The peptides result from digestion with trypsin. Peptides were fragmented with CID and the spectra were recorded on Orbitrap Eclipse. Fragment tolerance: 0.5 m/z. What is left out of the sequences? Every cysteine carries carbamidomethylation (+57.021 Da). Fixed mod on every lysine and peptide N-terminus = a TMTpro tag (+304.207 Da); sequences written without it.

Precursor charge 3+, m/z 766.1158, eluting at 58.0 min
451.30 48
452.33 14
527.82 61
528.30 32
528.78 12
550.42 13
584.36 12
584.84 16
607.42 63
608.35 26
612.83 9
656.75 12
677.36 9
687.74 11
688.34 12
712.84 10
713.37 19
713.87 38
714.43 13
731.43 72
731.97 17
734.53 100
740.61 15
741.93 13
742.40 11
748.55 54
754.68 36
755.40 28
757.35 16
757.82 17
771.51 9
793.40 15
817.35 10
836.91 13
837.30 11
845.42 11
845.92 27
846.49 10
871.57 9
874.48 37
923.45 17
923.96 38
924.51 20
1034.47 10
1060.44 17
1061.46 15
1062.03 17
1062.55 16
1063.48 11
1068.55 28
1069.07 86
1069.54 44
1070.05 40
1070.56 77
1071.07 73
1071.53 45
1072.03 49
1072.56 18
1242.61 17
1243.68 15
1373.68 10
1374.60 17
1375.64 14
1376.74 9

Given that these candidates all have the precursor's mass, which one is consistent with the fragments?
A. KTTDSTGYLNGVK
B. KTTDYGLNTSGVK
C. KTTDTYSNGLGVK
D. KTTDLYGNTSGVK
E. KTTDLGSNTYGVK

E - KTTDLGSNTYGVK. Counting the matched b and y ions gives 8 for A, 7 for B, 7 for C, 8 for D and 13 for E.

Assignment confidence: 0.99
Peak identities: 451.30 y1; 452.33 y1 13C; 550.42 y2; 584.36 b5 2+; 607.42 y3; 608.35 y3 13C; 612.83 b6 2+ or y9-H2O 2+; 656.75 b7 2+; 713.87 b8 2+; 845.92 b10 2+; 871.57 y5; 923.96 b12 2+; 1242.61 y9; 1243.68 y9 13C